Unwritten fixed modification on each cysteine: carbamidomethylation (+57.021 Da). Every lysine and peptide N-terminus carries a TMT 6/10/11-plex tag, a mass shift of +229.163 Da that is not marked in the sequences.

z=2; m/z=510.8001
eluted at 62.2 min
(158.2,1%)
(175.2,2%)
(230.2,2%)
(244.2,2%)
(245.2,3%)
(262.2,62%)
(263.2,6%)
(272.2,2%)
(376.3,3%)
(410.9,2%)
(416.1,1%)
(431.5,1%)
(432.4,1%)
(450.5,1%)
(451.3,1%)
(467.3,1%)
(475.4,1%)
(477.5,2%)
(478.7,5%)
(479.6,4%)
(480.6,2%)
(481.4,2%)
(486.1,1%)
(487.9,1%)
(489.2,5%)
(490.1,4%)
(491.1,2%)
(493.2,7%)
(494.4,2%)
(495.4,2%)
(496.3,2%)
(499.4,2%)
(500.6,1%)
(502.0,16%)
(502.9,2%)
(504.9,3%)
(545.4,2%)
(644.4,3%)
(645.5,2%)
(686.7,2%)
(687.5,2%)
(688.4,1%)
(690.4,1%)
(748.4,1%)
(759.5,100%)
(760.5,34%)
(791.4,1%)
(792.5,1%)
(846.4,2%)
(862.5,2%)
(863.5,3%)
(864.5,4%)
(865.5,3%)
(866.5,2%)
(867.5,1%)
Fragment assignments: {"175.2": "y1", "262.2": "y2", "545.4": "b3", "644.4": "b4", "759.5": "b5", "244.2": "y2-H2O", "245.2": "y2-NH3", "502.0": "precursor-H2O^2+", "645.5": "b4 isotope", "760.5": "b5 isotope"}
Putative peptide: TTLVDSR - 80%; alternatively something else - 20%

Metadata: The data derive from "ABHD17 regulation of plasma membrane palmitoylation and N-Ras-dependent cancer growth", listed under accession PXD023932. Origin (species): Homo sapiens. Recorded for this sample: strain: OCI-AML3; material: cells. The proteins underwent trypsin digestion. Precursors were fragmented using CID. The fragment scans are low resolution (about ±0.5 m/z).